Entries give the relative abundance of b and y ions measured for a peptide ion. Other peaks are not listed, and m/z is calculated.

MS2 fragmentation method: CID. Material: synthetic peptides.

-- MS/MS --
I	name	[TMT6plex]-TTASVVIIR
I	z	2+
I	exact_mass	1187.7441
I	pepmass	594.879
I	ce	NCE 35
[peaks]
{175.119, 10} (y1)
{288.203, 5} (y2)
{331.218, 18} (b1)
{401.287, 5} (y3)
{432.266, 12} (b2)
{500.355, 7} (y4)
{503.303, 14} (b3)
{599.424, 5} (y5)
{686.456, 18} (y6)
{689.403, 62} (b5)
{757.493, 23} (y7)
{788.472, 100} (b6)
{858.541, 52} (y8)
{901.556, 74} (b7)
{1014.640, 30} (b8)

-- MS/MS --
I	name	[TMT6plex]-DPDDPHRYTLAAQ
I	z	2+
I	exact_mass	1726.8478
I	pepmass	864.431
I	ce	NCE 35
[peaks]
{345.197, 19} (b1)
{557.277, 22} (b3)
{663.817, 2} (b9++)
{672.304, 95} (b4)
{692.336, 4} (y12++)
{720.359, 7} (b10++)
{755.878, 15} (b11++)
{769.357, 2} (b5)
{791.397, 23} (b12++)
{822.447, 2} (y7)
{1056.558, 100} (y9)
{1171.585, 16} (y10)
{1383.665, 20} (y12)

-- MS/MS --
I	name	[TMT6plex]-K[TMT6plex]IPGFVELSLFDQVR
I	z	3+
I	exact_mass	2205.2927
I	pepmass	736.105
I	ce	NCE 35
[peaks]
{294.218, 11} (b1++)
{350.760, 18} (b2++)
{402.246, 24} (y3)
{427.797, 12} (b4++)
{501.331, 42} (b5++)
{517.273, 7} (y4)
{550.865, 34} (b6++)
{587.428, 12} (b1)
{615.387, 100} (b7++)
{664.341, 19} (y5)
{671.929, 50} (b8++)
{700.512, 15} (b2)
{715.445, 32} (b9++)
{753.901, 3} (y13++)
{771.987, 7} (b10++)
{777.425, 14} (y6)
{845.521, 6} (b11++)
{854.586, 2} (b4)
{864.457, 35} (y7)
{903.034, 28} (b12++)
{967.064, 5} (b13++)
{977.541, 20} (y8)
{1001.655, 4} (b5)
{1016.598, 4} (b14++)
{1100.723, 3} (b6)
{1106.584, 18} (y9)
{1205.652, 7} (y10)
{1229.766, 3} (b7)
{1342.850, 1} (b8)
{1352.721, 2} (y11)
{1409.742, 2} (y12)
{1506.795, 16} (y13)
{1619.879, 1} (y14)

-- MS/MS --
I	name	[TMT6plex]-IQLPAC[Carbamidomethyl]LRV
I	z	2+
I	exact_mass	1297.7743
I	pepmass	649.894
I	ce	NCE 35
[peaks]
{274.187, 3} (y2)
{343.254, 46} (b1)
{387.271, 4} (y3)
{471.313, 71} (b2)
{547.302, 3} (y4)
{584.397, 95} (b3)
{591.355, 51} (b8++)
{618.339, 4} (y5)
{681.450, 5} (b4)
{715.392, 88} (y6)
{752.487, 25} (b5)
{828.476, 40} (y7)
{912.517, 27} (b6)
{956.535, 100} (y8)
{1025.602, 14} (b7)

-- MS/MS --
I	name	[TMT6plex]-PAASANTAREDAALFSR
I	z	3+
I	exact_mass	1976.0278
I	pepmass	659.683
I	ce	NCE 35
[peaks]
{262.151, 6} (y2)
{327.223, 2} (b1)
{398.260, 25} (b2)
{409.219, 18} (y3)
{454.727, 2} (y8++)
{469.297, 25} (b3)
{522.303, 24} (y4)
{532.778, 6} (y9++)
{535.301, 27} (b9++)
{556.329, 24} (b4)
{568.296, 16} (y10++)
{593.341, 25} (y5)
{599.823, 27} (b10++)
{618.820, 12} (y11++)
{627.366, 84} (b5)
{664.378, 86} (y6)
{675.842, 4} (y12++)
{692.855, 31} (b12++)
{711.360, 12} (y13++)
{728.373, 67} (b13++)
{741.409, 29} (b6)
{754.876, 27} (y14++)
{779.405, 31} (y7)
{784.915, 100} (b14++)
{790.395, 25} (y15++)
{825.913, 18} (y16++)
{842.457, 14} (b7)
{858.449, 67} (b15++)
{901.965, 55} (b16++)
{908.447, 27} (y8)
{913.494, 12} (b8)

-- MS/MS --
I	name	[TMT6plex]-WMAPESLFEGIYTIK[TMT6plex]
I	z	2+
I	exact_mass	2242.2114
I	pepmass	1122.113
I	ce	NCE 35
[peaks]
{376.276, 23} (y1)
{416.250, 32} (b1)
{489.360, 13} (y2)
{547.290, 54} (b2)
{590.407, 35} (y3)
{618.327, 79} (b3)
{656.889, 2} (y9++)
{753.471, 43} (y4)
{764.927, 1} (y11++)
{813.453, 1} (y12++)
{844.422, 28} (b5)
{848.972, 1} (y13++)
{866.555, 9} (y5)
{914.492, 2} (y14++)
{923.576, 52} (y6)
{931.455, 23} (b6)
{1044.539, 42} (b7)
{1052.619, 22} (y7)
{1191.607, 18} (b8)
{1199.687, 33} (y8)
{1312.771, 12} (y9)
{1320.650, 36} (b9)
{1377.671, 16} (b10)
{1399.803, 26} (y10)
{1490.755, 25} (b11)
{1528.846, 5} (y11)
{1625.899, 100} (y12)
{1653.818, 13} (b12)
{1696.936, 28} (y13)
{1754.866, 8} (b13)
{1827.976, 18} (y14)
{1867.950, 5} (b14)

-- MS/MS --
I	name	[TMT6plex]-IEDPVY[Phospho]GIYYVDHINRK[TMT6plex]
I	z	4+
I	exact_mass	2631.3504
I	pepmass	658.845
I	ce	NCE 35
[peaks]
{216.145, 8} (y3+++)
{253.839, 1} (y4+++)
{299.526, 2} (y5+++)
{323.714, 2} (y3++)
{343.254, 7} (b1)
{376.276, 9} (y1)
{380.256, 1} (y4++)
{425.245, 2} (y8+++)
{448.785, 15} (y5++)
{472.297, 3} (b2)
{479.600, 19} (y9+++)
{506.298, 10} (y6++)
{517.294, 3} (y10+++)
{536.302, 12} (y11+++)
{555.833, 21} (y7++)
{587.324, 23} (b3)
{617.312, 16} (y12+++)
{637.364, 39} (y8++)
{646.420, 5} (y3)
{650.334, 14} (y13+++)
{682.685, 18} (y14+++)
{684.377, 7} (b4)
{718.896, 100} (y9++)
{721.028, 4} (y15+++)
{759.504, 2} (y4)
{775.438, 9} (y10++)
{783.445, 27} (b5)
{803.949, 57} (y11++)
{896.563, 2} (y5)
{925.464, 33} (y12++)
{937.434, 1} (b13++)
{974.998, 4} (y13++)
{1026.475, 4} (b6)
{1083.496, 21} (b7)
{1196.580, 6} (b8)